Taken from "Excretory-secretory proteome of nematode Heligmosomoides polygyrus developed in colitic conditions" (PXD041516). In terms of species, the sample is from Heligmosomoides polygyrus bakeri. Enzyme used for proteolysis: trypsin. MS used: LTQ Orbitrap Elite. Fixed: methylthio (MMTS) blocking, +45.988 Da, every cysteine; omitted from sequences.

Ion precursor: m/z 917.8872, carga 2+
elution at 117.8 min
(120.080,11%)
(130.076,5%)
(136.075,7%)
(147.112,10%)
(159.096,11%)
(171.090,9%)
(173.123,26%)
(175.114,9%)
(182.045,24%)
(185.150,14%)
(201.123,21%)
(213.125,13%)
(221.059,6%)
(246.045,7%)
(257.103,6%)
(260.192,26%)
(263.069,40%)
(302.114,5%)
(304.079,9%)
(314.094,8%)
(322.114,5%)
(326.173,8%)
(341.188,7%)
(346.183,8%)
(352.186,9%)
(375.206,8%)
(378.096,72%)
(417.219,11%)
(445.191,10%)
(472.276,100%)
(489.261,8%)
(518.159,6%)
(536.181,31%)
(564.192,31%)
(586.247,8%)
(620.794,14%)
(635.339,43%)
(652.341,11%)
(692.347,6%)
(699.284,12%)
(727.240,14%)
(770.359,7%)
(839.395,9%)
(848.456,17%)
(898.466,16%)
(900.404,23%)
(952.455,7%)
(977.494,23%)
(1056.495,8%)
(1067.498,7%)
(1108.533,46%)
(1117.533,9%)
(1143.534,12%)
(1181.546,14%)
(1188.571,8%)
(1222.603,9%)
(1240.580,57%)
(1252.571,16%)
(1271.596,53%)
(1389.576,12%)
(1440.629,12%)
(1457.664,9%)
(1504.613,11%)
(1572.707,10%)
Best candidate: DM[Oxidation]DWYMENVYPDLK
Assignment confidence: confident, 99%
PTMs: oxidation on M2
Formula: C82H115N17O27S2
Matched intensity: 42%
Bonds covered: 9 of 13
Protein: Glyco_trans_2-like domain-containing protein (HPBE_LOCUS19325, A0A183GB74)
Position in protein: 350-363
Order taken from the database: D1-M2, N8-V9, P11-L13
Annotated peaks: 136.075 Y immonium, 147.112 y1, 263.069 b2, 302.114 int. DW, 326.173 int. PDL, 378.096 b3, 472.276 y4, 635.339 y5, 727.240 b5, 848.456 y7, 977.494 y8, 1108.533 y9, 1271.596 y10, 1457.664 y11, 1572.707 y12